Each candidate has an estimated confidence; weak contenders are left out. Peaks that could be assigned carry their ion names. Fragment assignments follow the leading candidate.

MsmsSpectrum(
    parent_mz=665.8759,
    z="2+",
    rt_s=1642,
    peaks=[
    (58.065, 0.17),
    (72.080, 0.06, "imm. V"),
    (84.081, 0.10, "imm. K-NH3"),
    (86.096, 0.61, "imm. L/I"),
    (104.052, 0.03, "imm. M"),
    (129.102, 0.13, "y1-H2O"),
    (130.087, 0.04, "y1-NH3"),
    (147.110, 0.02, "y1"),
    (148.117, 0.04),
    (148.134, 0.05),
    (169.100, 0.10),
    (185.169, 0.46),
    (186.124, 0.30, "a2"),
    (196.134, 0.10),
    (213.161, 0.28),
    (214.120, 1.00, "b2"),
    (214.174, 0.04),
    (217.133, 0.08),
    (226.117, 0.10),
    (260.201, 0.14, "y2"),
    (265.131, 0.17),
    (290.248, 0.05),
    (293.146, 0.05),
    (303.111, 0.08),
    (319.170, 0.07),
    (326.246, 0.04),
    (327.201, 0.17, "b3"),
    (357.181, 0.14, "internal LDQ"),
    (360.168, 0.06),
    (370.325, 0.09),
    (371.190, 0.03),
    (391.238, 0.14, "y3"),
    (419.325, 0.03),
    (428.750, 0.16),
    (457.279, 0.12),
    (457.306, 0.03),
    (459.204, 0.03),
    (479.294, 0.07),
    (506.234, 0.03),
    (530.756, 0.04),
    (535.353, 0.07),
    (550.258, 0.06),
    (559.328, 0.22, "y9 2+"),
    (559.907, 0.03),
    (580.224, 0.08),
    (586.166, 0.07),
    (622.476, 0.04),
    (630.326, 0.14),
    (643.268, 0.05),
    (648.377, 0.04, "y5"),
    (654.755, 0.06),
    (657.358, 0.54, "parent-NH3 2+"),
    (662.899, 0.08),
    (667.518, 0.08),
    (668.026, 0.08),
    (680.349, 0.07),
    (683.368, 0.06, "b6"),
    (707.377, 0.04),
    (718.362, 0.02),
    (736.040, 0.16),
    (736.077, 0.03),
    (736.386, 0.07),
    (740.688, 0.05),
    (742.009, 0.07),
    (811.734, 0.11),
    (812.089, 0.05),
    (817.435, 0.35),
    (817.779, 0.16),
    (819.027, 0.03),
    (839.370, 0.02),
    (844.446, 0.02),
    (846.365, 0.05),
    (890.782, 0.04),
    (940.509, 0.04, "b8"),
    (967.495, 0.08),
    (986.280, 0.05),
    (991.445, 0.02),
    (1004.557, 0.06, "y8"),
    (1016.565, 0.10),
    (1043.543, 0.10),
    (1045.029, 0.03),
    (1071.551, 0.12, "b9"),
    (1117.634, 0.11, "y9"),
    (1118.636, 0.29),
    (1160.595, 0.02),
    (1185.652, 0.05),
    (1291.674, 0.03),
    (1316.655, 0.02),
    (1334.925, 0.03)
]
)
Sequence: NVLDQIKEMLK (firm, 98%)
Theoretical neutral mass: 1329.7326 Da | Error: +3.5 ppm | Explained intensity: 42% | Bond coverage: 6 of 10 | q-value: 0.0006 | Residues the ladder does not order: N1-V2, D4-I6, K7-E8

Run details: Proteins were digested with trypsin. The technique used to fragment the peptides was CID.